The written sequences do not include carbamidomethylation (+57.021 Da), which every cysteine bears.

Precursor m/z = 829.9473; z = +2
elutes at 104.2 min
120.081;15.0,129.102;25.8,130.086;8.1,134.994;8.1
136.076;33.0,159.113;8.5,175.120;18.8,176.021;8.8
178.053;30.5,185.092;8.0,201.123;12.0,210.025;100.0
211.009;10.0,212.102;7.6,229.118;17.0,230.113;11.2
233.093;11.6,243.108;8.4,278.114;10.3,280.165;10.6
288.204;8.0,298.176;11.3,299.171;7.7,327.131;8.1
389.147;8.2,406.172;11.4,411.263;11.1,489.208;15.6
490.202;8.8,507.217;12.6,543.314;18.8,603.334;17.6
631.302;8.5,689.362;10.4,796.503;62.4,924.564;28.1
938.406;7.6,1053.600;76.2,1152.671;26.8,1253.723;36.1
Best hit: YNQTVEQPLNLAIR
Posterior probability: 99%
Molecular formula: C73H119N21O23
Mass error: +0.8 ppm
Explained intensity: 54%
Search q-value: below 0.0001
Ion assignments:
* 175.120 = y1
* 288.204 = y2
* 796.503 = y7
* 924.564 = y8
* 1053.600 = y9
* 1152.671 = y10
* 1253.723 = y11
* 278.114 = b2
* 406.172 = b3
* 507.217 = b4
* 389.147 = b3-NH3
* 489.208 = b4-H2O
* 201.123 = int TV
* 212.102 = int QT-H2O
* 229.118 = int VE
* 230.113 = int QT
* 243.108 = int NQ
* 299.171 = int NLA
* 136.076 = immonium Y

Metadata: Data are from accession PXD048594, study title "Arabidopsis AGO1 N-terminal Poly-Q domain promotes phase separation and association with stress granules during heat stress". Species sampled: Arabidopsis thaliana. Experimental condition: material: seedlings, GFP immunoprecipitate. The protease used was trypsin. Data were collected on Q Exactive Plus.